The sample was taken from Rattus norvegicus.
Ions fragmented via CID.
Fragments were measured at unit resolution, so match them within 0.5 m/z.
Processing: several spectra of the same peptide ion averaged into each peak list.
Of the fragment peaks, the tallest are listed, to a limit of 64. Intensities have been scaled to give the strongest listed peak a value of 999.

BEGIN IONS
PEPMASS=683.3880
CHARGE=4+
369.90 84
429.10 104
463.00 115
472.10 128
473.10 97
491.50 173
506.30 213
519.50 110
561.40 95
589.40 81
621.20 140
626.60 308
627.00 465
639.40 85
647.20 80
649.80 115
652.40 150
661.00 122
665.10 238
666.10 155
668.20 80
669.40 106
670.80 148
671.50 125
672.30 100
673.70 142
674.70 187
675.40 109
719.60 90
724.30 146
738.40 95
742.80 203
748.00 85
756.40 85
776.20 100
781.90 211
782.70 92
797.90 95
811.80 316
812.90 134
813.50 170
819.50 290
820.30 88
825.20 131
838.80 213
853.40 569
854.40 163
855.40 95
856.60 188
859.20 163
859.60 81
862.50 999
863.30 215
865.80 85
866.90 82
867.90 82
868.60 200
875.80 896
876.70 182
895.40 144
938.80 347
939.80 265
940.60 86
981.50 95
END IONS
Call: RHPDYSVSLLLRLAKKYEATLEK
Reliability: near certain, 99%
Mods: none | Intensity explained: 42% | Bonds covered: 13 of 22 | From protein: Albumin (Alb, P02770)
What each peak is: b22^3+ 862.50, b15^2+ 875.80, y7 853.40, b16^3+ 627.00, y16^2+ 938.80, b14^2+ 811.80, b4 506.30, y14^2+ 838.80, y7 isotope 854.40, y15^2+ 895.40, b5 669.40, b13^2+ 776.20, y5 561.40, y8 981.50, b12^2+ 719.60, b6 756.40